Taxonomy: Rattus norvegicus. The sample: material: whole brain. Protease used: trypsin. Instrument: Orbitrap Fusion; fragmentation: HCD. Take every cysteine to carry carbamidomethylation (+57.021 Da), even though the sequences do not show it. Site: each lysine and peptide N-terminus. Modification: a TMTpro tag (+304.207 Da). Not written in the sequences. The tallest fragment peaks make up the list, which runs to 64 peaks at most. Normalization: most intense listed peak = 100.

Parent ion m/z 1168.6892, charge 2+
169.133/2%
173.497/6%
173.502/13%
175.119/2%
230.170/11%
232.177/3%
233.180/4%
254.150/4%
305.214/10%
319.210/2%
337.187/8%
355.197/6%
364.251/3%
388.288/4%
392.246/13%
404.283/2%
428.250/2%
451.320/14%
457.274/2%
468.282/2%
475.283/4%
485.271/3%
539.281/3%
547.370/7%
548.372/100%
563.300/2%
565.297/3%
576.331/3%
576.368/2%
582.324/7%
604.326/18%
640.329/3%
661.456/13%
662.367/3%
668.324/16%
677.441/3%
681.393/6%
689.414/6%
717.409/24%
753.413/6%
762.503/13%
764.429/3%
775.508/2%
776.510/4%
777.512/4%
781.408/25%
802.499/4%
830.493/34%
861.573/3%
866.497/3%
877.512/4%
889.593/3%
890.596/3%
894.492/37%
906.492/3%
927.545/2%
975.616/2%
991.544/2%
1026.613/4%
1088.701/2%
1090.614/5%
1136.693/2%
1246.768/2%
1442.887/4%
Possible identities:
#1 SM(ox)EILPVGTLNVTLPK (high, 99%)
Molecular formula: C93[13C]14H184N20[15N]4O30S | Monoisotopic mass: 2335.3682 Da | Intensity explained: 75% | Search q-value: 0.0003 | Organism: Rattus norvegicus | Measured neutral mass: 2335.364 Da | Order not fixed by the main ion series: G8-T9
Peak annotations: 548.372 (y2), 894.492 (b5), 830.493 (b5-CH4SO), 781.408 (b4), 717.409 (b4-CH4SO), 604.326 (b3-CH4SO), 668.324 (b3), 451.320 (y1), 392.246 (b1), 762.503 (y4), 661.456 (y3), 305.214 (whole tag), 582.324 (int(PVGTLN)), 753.413 (a4), 355.197 (int(PVGT)), 1090.614 (b7), 1442.887 (y11), 254.150 (int(PVG)), 1026.613 (b7-CH4SO), 475.283 (b2-CH4SO), 539.281 (b2), 866.497 (a5), 364.251 (a1), 640.329 (a3), 861.573 (y5), 468.282 (int(PVGTL)), 927.545 (b6-CH4SO), 991.544 (b6), 1136.693 (prec-CH4SO(2+)), 1088.701 (y7), 975.616 (y6), 428.250 (int(TLNV)), 1246.768 (y9)